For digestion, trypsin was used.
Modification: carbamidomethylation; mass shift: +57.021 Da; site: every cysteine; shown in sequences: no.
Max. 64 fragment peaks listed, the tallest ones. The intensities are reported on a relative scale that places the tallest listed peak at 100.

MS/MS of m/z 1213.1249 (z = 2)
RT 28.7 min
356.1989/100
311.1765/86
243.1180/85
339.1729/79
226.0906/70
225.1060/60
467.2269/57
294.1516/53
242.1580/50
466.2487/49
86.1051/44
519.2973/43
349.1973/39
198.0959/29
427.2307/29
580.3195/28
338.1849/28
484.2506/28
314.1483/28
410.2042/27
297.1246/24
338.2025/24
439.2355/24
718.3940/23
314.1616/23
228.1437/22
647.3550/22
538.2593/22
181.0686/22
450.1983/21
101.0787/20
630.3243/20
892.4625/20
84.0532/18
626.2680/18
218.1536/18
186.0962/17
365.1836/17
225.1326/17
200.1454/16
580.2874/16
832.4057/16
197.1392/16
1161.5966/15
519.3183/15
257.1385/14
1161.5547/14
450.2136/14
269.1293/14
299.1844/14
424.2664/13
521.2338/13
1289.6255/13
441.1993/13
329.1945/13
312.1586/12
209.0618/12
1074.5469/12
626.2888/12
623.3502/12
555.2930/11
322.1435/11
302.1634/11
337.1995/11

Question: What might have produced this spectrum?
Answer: {"QNIQLNQALIQSLENAQGLMAK": 0.99}

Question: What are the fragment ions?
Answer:
y2	218.1536
b2-H2O	225.1060
b2-NH3	226.0906
b2	243.1180
internal-NQA	314.1483
b3-H2O	338.1849
b3-NH3	339.1729
y3	349.1973
b3	356.1989
internal-LNQA	427.2307
b4-H2O	466.2487
b4-NH3	467.2269
b4	484.2506
y5	519.2973
b5-NH3	580.3195
y6-NH3	630.3243
y6	647.3550
y7	718.3940
y8	832.4057
b8-H2O	892.4625
y10	1074.5469
y11	1161.5966
y12	1289.6255

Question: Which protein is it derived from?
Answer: Chaperone protein ClpB (clpB, P71404, Helicobacter pylori), residues 81 to 102.